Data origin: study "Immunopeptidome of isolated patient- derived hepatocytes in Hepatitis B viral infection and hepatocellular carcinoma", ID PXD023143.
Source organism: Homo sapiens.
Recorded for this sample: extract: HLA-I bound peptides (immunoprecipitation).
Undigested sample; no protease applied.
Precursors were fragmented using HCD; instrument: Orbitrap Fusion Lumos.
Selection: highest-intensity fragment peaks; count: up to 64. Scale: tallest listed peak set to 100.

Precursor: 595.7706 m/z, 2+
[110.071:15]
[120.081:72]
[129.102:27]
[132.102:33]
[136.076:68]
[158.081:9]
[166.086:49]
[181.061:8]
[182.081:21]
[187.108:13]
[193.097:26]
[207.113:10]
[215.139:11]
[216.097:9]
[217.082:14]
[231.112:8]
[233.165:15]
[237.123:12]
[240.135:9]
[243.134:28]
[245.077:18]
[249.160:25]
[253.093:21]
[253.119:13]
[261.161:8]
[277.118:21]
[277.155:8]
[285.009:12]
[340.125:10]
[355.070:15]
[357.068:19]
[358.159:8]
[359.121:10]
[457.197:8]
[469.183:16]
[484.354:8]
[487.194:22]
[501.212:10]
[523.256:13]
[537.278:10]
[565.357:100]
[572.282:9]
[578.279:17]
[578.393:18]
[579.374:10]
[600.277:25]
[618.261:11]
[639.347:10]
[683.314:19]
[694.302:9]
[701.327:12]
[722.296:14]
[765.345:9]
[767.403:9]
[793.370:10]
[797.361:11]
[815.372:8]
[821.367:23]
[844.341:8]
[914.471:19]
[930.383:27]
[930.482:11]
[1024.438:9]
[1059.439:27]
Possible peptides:
1. DHSFLTNDEL | very high, 99%
Chemical formula: C51H75N13O20
Theoretical neutral mass: 1189.5251 Da
Bonds covered: 8 of 9
Protein's organism: Homo sapiens
Fragment annotation: 120.081 [immonium F]; 132.102 [y(1)]; 243.134 [y(2)-H2O]; 930.383 [b(8)]; 1059.439 [b(9)]; 600.277 [b(5)]; 487.194 [b(4)]; 253.093 [b(2)]; 683.314 [b(6)-H2O]; 469.183 [b(4)-H2O]; 110.071 [immonium H]; 701.327 [b(6)]; 797.361 [b(7)-H2O]; 340.125 [b(3)]; 359.121 [int NDE]; 572.282 [a(5)]; 358.159 [y(3)-H2O]; 815.372 [b(7)]